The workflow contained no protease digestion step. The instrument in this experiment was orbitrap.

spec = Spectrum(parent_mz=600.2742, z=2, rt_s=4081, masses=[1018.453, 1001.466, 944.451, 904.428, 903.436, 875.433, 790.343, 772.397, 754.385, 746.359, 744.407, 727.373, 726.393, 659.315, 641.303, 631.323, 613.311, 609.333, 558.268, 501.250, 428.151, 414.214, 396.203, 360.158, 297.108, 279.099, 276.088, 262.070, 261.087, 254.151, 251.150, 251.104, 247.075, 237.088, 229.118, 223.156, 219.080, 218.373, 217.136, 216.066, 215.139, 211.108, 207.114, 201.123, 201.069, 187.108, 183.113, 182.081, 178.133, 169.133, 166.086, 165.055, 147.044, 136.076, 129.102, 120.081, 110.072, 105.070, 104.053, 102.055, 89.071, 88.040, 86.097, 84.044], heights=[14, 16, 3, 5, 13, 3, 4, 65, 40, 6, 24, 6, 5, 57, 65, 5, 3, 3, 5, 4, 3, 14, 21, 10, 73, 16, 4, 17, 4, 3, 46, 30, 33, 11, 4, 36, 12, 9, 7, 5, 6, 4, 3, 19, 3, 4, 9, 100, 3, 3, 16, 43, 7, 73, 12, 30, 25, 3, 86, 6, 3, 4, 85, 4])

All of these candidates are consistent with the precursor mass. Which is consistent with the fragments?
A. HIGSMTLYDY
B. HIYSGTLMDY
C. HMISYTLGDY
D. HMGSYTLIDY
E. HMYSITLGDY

Answer: B
In terms of matched b and y ions, the counts are 5 for A, 10 for B, 4 for C, 5 for D and 4 for E.

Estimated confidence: 99%
Assigned peaks:
182.081 → y1 +Y
297.108 → y2 +D
428.151 → y3 +M
251.150 → b2 +HI
414.214 → b3 +Y
501.250 → b4 +S
558.268 → b5 +G
659.315 → b6 +T
772.397 → b7 +L
903.436 → b8 +M
279.099 → y2-H2O
396.203 → b3-H2O
641.303 → b6-H2O
754.385 → b7-H2O
223.156 → a2
631.323 → a6
744.407 → a7
215.139 → internal TL
219.080 → internal MD-CO
247.075 → internal MD
251.104 → internal YS
360.158 → internal LMD
86.097 → imm L/I
88.040 → imm D
104.053 → imm M
110.072 → imm H
136.076 → imm Y